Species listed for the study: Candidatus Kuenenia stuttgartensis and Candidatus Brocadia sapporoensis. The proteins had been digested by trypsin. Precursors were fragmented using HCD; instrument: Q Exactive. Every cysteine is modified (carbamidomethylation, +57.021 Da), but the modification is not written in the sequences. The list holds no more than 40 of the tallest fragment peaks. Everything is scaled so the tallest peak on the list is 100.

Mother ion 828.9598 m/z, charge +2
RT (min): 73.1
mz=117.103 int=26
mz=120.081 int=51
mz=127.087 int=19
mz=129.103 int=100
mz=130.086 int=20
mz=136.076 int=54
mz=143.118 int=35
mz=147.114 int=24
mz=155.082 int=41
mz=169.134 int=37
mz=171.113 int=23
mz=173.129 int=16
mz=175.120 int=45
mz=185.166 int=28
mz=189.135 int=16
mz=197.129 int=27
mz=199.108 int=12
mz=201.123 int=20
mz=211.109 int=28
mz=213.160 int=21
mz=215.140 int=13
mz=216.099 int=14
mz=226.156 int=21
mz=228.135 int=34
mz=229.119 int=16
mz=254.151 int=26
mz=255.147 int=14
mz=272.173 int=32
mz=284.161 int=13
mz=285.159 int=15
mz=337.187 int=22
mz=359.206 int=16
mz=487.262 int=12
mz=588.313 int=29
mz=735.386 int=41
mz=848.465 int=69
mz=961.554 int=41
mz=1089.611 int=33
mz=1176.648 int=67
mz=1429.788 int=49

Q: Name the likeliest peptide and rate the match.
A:
1) VQGPVSQILFTQSPR, probability 99%

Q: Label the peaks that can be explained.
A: F immonium = 120.081, int(GP-CO) = 127.087, int(GP) = 155.082, int(PV-CO) = 169.134, y1 = 175.120, int(PV) = 197.129, b2-NH3 = 211.109, int(SQ) = 216.099, b2 = 228.135, int(GPV) = 254.151, y2-NH3 = 255.147, y2 = 272.173, int(PVS) = 284.161, b3 = 285.159, y3 = 359.206, y4 = 487.262, y5 = 588.313, y6 = 735.386, y7 = 848.465, y8 = 961.554, y9 = 1089.611, y10 = 1176.648, y13 = 1429.788

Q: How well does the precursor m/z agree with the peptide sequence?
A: The calculated m/z is 828.9570, so the error is +3.3 ppm.

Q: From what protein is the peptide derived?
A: Hydrazine synthase subunit alpha (kuste2861, Q1Q0T2, Kuenenia stuttgartiensis), residues 52 to 66.

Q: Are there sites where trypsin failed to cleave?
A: No site was missed.